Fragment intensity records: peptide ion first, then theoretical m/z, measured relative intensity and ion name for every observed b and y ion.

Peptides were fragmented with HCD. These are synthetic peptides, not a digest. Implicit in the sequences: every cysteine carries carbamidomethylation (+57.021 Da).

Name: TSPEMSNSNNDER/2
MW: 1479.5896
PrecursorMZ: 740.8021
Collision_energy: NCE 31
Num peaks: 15
175.119 999 y1
189.087 204 b2
304.162 489 y2
415.182 73 b4
419.188 110 y3
533.231 173 y4
533.715 94 y9^2
646.762 543 y11^2
647.274 549 y5
734.306 243 y6
848.349 344 y7
935.381 517 y8
1066.422 546 y9
1195.464 250 y10
1292.517 103 y11

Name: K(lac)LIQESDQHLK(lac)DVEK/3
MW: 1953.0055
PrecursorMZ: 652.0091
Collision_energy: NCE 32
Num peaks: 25
147.113 795 y1
276.155 165 y2
314.207 999 b2
375.224 83 y3
427.292 415 b3
470.759 127 y7^2
490.251 161 y4
534.788 214 y8^2
555.350 23 b4
632.830 24 b10^2
635.817 206 y10^2
690.367 341 y5
700.339 433 y11^2
764.368 345 y12^2
771.425 128 b6
790.402 18 b12^2
803.451 172 y6
820.910 644 y13^2
877.452 258 y14^2
940.510 140 y7
1068.568 34 y8
1151.569 48 b9
1183.595 33 y9
1270.627 53 y10
1399.670 118 y11

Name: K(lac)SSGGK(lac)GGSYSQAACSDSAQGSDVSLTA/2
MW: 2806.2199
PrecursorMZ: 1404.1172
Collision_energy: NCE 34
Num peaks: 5
191.103 42 y2
689.346 22 b6
1053.485 35 b10
1268.575 32 b12
1397.585 999 y14

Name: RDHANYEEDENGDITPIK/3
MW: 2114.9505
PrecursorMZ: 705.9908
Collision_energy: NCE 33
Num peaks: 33
147.113 225 y1
205.101 66 b3^2
240.619 124 b4^2
260.197 77 y2
272.135 177 b2
297.641 999 b5^2
357.250 940 y3
379.172 525 b6^2
409.194 270 b3
443.694 488 b7^2
458.297 354 y4
480.231 319 b4
508.215 214 b8^2
565.729 438 b9^2
571.381 223 y5
594.274 615 b5
630.250 137 b10^2
686.408 86 y6
687.271 52 b11^2
715.782 44 b12^2
743.430 333 y7
757.338 253 b6
773.295 158 b13^2
857.473 367 y8
886.380 288 b7
986.515 183 y9
1015.423 161 b8
1101.542 300 y10
1130.450 197 b9
1230.585 263 y11
1259.492 105 b10
1359.627 75 y12
1545.584 46 b13

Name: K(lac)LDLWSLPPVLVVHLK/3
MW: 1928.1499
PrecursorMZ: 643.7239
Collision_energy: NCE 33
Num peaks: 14
147.113 140 y1
314.207 141 b2
397.256 158 y3
429.234 316 b3
452.803 229 y8^2
496.324 142 y4
501.329 999 y9^2
542.318 163 b4
595.393 202 y5
708.477 174 y6
807.545 104 y7
815.430 201 b6
904.598 594 y8
1001.651 419 y9

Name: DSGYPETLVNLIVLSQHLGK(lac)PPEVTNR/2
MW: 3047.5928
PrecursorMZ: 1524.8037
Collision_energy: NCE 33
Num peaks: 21
175.119 81 y1
390.210 52 y3
489.278 61 y4
715.373 52 y6
750.294 51 b7
812.426 999 y7
863.378 62 b8
962.447 67 b9
1012.542 56 y8
1069.564 247 y9
1076.490 38 b10
1182.648 151 y10
1189.573 57 b11
1302.658 37 b12
1313.732 65 y23^2
1319.707 131 y11
1447.765 58 y12
1534.797 174 y13
1647.881 172 y14
1746.950 56 y15
1860.034 81 y16

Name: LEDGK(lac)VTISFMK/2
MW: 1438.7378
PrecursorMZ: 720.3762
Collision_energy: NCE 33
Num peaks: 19
147.113 211 y1
243.134 492 b2
278.153 283 y2
358.161 155 b3
415.182 24 b4
425.222 253 y3
508.269 74 b9^2
512.254 780 y4
513.289 19 y8^2
615.298 88 b5
625.338 315 y5
714.367 19 b6
726.385 999 y6
815.415 21 b7
825.454 954 y7
1025.570 147 y8
1082.591 402 y9
1197.618 914 y10
1326.661 156 y11

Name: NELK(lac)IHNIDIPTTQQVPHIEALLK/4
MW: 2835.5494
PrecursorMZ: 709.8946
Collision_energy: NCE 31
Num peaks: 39
147.113 340 y1
187.144 29 y3^2
244.093 625 b2
260.197 133 y2
275.173 21 y7^3
287.184 7 y5^2
357.177 202 b3
373.281 26 y3
383.233 17 y10^3
412.255 26 y7^2
444.318 100 y4
460.782 243 y8^2
461.243 34 b7^2
493.284 56 y13^3
525.635 321 y14^3
557.293 407 b4
563.330 78 y15^3
573.361 47 y5
574.345 103 y10^2
639.367 35 y17^3
677.381 11 y18^3
686.445 7 y6
688.898 79 y12^2
723.067 305 y19^3
739.422 138 y13^2
787.949 167 y14^2
807.436 75 b6
823.504 70 y7
827.467 38 y21^3
844.491 105 y15^2
920.556 999 y8
921.479 77 b7
958.546 16 y17^2
1007.534 5 b17^2
1019.625 76 y9
1084.097 22 y19^2
1147.683 66 y10
1149.590 172 b9
1262.674 110 b10